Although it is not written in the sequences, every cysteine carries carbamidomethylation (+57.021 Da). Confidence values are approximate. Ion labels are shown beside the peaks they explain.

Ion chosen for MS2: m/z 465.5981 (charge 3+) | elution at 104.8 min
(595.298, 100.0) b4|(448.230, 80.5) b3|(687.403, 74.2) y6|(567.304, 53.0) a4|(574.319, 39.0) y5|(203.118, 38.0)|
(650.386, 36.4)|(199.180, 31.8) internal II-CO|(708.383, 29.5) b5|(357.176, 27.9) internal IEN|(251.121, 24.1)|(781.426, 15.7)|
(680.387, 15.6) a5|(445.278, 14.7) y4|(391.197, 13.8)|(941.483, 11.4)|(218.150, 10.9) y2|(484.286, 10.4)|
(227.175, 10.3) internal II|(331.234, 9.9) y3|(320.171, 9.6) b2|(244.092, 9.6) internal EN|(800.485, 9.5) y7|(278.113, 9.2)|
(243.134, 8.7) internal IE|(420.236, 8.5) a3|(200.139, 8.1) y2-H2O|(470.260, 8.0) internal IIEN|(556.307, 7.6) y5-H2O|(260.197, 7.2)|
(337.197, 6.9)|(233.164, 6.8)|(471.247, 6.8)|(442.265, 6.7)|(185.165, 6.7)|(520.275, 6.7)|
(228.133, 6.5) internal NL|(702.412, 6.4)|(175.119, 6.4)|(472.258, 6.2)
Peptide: RYQFIIENLAK (high)
Calculated monoisotopic mass: 1393.7718 Da
Precursor mass error: +0.5 ppm
Backbone bonds with an ion: 8 of 10
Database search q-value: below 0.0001
Source protein: Large ribosomal subunit protein uL3 (rplC, O66431)
Residues: 222-232
Precursor neutral mass: 1393.772 Da
Order taken from the database: R1-Y2, A10-K11

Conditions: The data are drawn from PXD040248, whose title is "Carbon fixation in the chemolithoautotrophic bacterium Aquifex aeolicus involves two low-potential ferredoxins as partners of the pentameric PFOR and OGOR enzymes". The analysed material came from Aquifex aeolicus. The enzyme used for digestion was trypsin. Instrument used: Q Exactive. Fragmentation used: HCD.